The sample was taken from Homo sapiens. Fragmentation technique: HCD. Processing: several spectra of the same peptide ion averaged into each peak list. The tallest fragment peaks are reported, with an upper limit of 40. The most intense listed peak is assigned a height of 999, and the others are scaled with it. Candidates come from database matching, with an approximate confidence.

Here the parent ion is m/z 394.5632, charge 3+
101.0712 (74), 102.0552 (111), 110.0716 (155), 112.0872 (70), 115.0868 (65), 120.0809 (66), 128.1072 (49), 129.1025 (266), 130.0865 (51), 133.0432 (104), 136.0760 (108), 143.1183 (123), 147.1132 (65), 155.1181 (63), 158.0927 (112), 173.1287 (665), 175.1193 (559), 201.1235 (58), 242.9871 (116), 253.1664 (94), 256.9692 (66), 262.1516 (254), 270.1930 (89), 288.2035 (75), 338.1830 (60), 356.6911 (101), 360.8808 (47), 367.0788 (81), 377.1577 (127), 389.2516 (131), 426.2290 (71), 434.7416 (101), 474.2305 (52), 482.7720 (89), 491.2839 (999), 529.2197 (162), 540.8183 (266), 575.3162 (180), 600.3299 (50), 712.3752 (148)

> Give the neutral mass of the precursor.
In daltons, 1180.668, from (m/z − 1.00728) × 3.

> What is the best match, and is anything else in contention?
1. TVIRHGETLR 99%

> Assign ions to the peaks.
102.0552: immonium E, 110.0716: immonium H, 112.0872: immonium R-NH3, 158.0927: y1-NH3, 173.1287: a2, 175.1193: y1, 201.1235: b2, 270.1930: y2-H2O, 288.2035: y2, 356.6911: y6 2+, 360.8808: y9 3+, 389.2516: y3, 426.2290: y7-NH3 2+, 434.7416: y7 2+, 482.7720: y8-NH3 2+, 491.2839: y8 2+, 540.8183: y9 2+, 575.3162: y5, 712.3752: y6